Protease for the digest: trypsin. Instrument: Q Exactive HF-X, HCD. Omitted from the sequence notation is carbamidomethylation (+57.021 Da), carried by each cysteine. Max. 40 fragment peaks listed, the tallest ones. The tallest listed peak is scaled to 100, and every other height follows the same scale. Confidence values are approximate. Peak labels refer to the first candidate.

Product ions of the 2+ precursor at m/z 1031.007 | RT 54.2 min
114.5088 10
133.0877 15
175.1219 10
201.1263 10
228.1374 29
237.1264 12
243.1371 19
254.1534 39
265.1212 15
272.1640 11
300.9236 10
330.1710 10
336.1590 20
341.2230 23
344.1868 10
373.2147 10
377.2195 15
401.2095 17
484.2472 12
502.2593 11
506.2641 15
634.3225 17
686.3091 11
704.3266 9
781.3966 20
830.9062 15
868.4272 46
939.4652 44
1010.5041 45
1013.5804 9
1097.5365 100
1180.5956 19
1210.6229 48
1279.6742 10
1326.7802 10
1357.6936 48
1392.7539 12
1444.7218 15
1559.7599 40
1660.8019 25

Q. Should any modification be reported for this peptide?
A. Yes. Modification list: deamidation on N6.

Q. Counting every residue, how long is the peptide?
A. 19 residues long.

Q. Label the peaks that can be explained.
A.
y10	1097.5365
y12	1357.6936
y11	1210.6229
y7	868.4272
y9	1010.5041
y8	939.4652
y14	1559.7599
b3-H2O	254.1534
y15	1660.8019
y6	781.3966
internal-LE	243.1371
y5	634.3225
b4	401.2095
y3	377.2195
y15^2+	830.9062
y4	506.2641
y13	1444.7218
b5-H2O	484.2472
b7-H2O	686.3091
b3	272.1640
b5	502.2593
a4	373.2147
internal-SLE	330.1710
y1	175.1219
internal-LET	344.1868
internal-SL	201.1263
b7	704.3266

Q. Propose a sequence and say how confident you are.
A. ASLETN(deam)SFLSAASFQETTR - high, 99%

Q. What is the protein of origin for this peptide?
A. DNA-directed RNA polymerase subunit beta' (rpoC, A0A2R7ZTM7, Carnobacterium divergens), residues 1127 to 1145 (other genes whose proteins hold it: 1).

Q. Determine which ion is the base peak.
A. The peak at m/z 1097.5365 is y10: the last 10 residues (SAASFQETTR), charge 1+.